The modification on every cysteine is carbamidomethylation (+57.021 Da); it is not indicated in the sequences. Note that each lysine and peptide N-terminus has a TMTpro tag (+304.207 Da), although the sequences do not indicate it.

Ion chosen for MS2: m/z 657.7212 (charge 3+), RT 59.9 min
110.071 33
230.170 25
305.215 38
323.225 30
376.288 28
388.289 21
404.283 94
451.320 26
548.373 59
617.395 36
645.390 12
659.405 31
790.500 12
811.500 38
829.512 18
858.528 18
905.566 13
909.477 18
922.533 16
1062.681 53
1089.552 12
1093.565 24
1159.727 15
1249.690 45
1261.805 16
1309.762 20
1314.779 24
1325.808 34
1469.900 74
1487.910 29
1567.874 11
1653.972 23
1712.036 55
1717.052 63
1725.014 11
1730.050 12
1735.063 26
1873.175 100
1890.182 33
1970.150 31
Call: VPEKPPS[+79.9663]PK
Confidence: firm
Mods: phosphorylation on S7
Precursor error: -0.3 ppm
Backbone bonds with an ion: 5 of 8
Protein match: Junctophilin (Jph1, A6JF93)
Organism: Rattus norvegicus
Order not fixed by the main ion series: P2-K4, P6-S7
Marked peaks: 451.320 [y1+], 548.373 [y2+], 909.477 [y5+], 1567.874 [y8+], 404.283 [b1+], 1062.681 [b4+], 1159.727 [b5+], 617.395 [y3-H3PO4+], 811.500 [y5-H3PO4+], 1469.900 [y8-H3PO4+], 1325.808 [b7-H3PO4+], 376.288 [a1+], 659.405 [internal PEK], 305.215 [cleaved tag]

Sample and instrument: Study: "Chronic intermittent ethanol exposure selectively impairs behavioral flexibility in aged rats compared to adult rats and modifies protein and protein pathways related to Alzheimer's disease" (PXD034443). Species: Rattus norvegicus. Experimental condition: material: hippocampus; time: young adult (8 weeks old at start); tmt mix: ethanol gavage and water gavage rats; fraction: 3. Digest: trypsin. Instrument: Q Exactive HF.